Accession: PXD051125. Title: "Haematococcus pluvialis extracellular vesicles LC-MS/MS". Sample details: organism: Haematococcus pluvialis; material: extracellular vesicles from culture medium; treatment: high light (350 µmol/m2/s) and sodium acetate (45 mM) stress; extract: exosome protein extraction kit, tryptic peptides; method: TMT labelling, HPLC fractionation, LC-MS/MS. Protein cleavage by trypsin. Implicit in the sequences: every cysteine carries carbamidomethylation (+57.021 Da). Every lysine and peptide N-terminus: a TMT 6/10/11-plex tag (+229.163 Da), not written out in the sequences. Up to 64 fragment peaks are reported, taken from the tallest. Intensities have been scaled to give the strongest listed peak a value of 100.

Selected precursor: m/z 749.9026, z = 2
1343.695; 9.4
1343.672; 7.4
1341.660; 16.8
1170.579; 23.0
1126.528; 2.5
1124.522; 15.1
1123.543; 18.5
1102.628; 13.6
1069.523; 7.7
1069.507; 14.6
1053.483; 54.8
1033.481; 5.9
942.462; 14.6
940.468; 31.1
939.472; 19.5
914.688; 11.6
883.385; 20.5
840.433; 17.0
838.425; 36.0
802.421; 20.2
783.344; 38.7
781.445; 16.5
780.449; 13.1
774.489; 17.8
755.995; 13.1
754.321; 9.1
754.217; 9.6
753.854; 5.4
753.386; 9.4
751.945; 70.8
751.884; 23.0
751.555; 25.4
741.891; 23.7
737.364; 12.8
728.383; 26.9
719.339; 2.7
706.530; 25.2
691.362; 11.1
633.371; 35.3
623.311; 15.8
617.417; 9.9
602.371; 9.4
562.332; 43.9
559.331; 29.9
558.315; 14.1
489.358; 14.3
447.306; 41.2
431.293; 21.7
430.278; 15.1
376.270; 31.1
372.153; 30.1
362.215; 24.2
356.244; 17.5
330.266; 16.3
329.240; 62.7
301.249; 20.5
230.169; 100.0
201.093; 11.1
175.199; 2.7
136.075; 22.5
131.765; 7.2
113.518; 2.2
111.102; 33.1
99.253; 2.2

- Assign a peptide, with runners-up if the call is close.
  VTECFADAK
Match probability: 0.99

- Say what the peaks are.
  376.27 y1, 447.31 y2, 562.33 y3, 633.37 y4, 780.45 y5, 940.47 y6, 1069.52 y7, 1170.58 y8, 329.24 b1, 430.28 b2, 559.33 b3, 1123.54 b8, 301.25 a1, 230.17 cleaved tag

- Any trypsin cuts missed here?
  The peptide contains none.

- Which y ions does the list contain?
  y1, y2, y3, y4, y5, y6, y7 and y8.

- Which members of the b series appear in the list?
  b1, b2, b3 and b8.

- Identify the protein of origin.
  Elongation factor 3 (HaLaN_00719, A0A699Y7H9, Haematococcus lacustris), residues 225 to 233; the same sequence is also encoded elsewhere (other genes: 2).